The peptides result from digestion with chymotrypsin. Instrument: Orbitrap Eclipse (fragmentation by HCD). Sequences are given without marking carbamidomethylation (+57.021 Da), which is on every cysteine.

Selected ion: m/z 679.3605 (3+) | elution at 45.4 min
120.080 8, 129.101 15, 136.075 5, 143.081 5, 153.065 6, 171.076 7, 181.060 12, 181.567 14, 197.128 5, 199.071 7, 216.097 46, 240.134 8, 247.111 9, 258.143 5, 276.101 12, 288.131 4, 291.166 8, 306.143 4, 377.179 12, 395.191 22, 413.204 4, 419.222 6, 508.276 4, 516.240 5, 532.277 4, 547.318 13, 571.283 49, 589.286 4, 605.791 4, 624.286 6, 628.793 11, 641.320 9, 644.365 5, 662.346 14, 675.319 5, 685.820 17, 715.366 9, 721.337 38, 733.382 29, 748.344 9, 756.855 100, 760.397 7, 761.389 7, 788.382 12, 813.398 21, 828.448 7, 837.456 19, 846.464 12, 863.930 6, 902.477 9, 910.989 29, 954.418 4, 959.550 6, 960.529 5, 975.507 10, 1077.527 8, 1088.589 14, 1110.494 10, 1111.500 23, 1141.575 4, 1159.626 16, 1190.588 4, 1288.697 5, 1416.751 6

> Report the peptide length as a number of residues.
19 amino acid residues.

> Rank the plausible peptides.
SQFGTVEKAEIIADKQSGK
Confidence: 0.99

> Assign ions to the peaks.
immonium F (120.080) | y1-H2O+ (129.101) | b2-NH3+ (199.071) | b2+ (216.097) | GTV-H2O internal (240.134) | GTV internal (258.143) | FGT-H2O internal (288.131) | y3+ (291.166) | FGT internal (306.143) | y4+ (419.222) | y5+ (547.318) | y12++ (644.365) | y6+ (662.346) | y7-H2O+ (715.366) | y7+ (733.382) | y8-H2O+ (828.448) | y16++ (837.456) | y8+ (846.464) | y17-NH3++ (902.477) | y17++ (910.989) | y9+ (959.550) | b10+ (1077.527) | y10+ (1088.589) | y11+ (1159.626)

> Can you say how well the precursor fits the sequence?
The mass error is +0.5 ppm, as the calculated m/z is 679.3601.